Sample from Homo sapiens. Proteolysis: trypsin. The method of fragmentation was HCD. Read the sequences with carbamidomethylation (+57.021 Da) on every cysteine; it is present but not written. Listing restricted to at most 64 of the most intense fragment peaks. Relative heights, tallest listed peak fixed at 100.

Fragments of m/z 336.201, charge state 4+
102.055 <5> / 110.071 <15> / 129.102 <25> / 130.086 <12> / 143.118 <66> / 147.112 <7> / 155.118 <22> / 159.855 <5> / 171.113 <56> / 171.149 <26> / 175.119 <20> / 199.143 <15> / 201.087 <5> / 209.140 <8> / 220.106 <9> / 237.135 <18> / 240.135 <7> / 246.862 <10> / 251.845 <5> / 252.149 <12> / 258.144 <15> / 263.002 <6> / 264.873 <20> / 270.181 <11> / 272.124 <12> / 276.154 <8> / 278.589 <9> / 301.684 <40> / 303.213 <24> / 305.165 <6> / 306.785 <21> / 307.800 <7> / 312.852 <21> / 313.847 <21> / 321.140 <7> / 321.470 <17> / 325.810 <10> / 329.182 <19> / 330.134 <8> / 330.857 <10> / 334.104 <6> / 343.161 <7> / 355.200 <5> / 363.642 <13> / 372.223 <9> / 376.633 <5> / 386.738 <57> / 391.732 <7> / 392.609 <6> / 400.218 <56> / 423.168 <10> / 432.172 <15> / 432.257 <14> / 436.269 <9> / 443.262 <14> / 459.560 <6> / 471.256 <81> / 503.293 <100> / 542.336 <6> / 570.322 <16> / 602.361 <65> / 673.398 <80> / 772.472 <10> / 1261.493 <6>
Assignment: KAEAAVVAVAEKR, probability 98%
Mods: none; Chemical formula: C58H104N18O18; Calculated mass: 1340.7776 Da; Protein: Selenoprotein H (SELENOH, Q8IZQ5)
Interpreted peaks: 503.293 (y4) | 471.256 (b5) | 673.398 (y6) | 143.118 (int(AV-CO)) | 602.361 (y5) | 386.738 (y7^2) | 171.113 (int(AV)) | 400.218 (b4) | 301.684 (y5^2) | 171.149 (int(VV-CO)) | 303.213 (y2) | 175.119 (y1) | 329.182 (b3) | 570.322 (b6) | 199.143 (int(VV)) | 258.144 (int(EK)) | 432.257 (y3) | 443.262 (a5) | 272.124 (int(AEA)) | 252.149 (y4^2) | 270.181 (int(AVV)) | 772.472 (y7) | 372.223 (a4) | 436.269 (y8^2) | 240.135 (int(EK-H2O)) | 343.161 (int(AEAA)) | 102.055 (imm E) | 201.087 (int(AE))